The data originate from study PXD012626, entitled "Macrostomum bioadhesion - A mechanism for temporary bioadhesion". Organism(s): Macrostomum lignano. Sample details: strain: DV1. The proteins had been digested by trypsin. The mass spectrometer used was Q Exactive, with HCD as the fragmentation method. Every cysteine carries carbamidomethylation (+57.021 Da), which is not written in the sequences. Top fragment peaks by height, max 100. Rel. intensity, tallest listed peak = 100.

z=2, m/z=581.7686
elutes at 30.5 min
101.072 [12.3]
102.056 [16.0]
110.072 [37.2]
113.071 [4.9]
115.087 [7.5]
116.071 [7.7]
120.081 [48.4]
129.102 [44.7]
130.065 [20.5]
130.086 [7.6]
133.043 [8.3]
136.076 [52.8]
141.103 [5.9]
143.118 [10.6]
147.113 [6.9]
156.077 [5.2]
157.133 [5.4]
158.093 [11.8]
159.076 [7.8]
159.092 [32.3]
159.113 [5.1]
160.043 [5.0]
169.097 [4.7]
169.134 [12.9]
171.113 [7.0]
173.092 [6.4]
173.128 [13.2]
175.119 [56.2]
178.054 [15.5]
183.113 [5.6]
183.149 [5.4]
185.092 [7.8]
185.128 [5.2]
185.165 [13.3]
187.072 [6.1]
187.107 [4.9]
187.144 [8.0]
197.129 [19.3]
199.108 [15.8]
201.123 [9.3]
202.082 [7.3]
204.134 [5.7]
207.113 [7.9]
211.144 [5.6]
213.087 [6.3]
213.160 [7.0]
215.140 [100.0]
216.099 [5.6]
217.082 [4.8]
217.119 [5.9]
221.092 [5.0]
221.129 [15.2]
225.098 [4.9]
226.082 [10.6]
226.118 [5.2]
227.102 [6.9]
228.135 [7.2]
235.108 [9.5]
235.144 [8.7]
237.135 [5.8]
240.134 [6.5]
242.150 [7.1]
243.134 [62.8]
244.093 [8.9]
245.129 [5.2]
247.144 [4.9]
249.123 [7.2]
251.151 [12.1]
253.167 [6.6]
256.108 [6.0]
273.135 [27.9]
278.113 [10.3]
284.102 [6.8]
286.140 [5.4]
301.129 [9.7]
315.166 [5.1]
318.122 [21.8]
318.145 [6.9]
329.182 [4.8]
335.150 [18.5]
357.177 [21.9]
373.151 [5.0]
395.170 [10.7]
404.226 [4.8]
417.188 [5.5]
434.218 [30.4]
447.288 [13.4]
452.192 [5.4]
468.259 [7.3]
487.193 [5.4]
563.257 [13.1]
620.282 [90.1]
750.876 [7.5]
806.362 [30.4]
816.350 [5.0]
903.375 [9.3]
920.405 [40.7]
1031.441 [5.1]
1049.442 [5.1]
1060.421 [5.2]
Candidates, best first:
* LENWGEVCR (0.99)
PTMs: only the fixed ones
Chemical formula: C49H75N15O16S
Intensity explained: 50%
Bond coverage: 8 of 8
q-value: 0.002
Peak labels: {"E immonium": 102.06, "C(cam) immonium": 133.04, "y1-NH3": 158.09, "int(GE-CO)": 159.08, "W immonium": 159.09, "y1": 175.12, "int(GE)": 187.07, "a2": 215.14, "int(EN-CO)": 216.10, "int(EN-H2O)": 226.08, "b2": 243.13, "int(EN)": 244.09, "int(NW-CO)": 273.14, "int(GEV)": 286.14, "int(NW)": 301.13, "y2-NH3": 318.12, "a3": 329.18, "y2": 335.15, "b3": 357.18, "int(WGE)": 373.15, "y6-NH3++": 395.17, "y3-NH3": 417.19, "y3": 434.22, "y7-NH3++": 452.19, "int(ENWG)": 487.19, "y4": 563.26, "y5": 620.28, "y6": 806.36, "y7-NH3": 903.38, "y7": 920.41, "y8-H2O": 1031.44, "y8": 1049.44}